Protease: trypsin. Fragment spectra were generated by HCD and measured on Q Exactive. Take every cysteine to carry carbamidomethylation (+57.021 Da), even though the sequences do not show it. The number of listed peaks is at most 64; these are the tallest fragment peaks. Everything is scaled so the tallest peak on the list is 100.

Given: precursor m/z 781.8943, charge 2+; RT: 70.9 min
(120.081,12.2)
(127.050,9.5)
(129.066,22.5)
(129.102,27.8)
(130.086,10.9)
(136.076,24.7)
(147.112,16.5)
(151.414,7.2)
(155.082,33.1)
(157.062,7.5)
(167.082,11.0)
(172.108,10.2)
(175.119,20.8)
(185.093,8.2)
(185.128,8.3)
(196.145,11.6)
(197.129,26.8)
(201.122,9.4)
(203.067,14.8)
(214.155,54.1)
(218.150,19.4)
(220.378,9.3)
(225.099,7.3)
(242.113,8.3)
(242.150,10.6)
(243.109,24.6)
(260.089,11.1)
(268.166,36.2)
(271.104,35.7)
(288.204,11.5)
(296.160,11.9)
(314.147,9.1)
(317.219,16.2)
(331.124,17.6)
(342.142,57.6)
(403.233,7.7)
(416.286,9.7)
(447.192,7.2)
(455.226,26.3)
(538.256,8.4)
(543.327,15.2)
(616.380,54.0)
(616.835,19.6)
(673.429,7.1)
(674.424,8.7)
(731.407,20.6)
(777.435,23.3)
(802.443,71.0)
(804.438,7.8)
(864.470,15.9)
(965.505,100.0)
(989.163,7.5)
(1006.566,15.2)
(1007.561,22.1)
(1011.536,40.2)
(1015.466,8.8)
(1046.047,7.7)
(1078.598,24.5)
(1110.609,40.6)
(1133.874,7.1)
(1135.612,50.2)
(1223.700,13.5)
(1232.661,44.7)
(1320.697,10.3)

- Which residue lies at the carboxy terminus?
  Residue: arginine (R).

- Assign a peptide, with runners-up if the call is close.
  - AGDSPGLYADSGAIIR (high, 99%)

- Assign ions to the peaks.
  129.066 = b2, 136.076 = Imm-Y, 175.119 = y1, 242.113 = internal SPG, 242.150 = internal GAI, 260.089 = internal GDS, 268.166 = internal PGL, 288.204 = y2, 331.124 = b4, 616.380 = y6, 616.835 = y12 2+, 731.407 = y7, 802.443 = y8, 965.505 = y9, 1078.598 = y10, 1135.612 = y11, 1232.661 = y12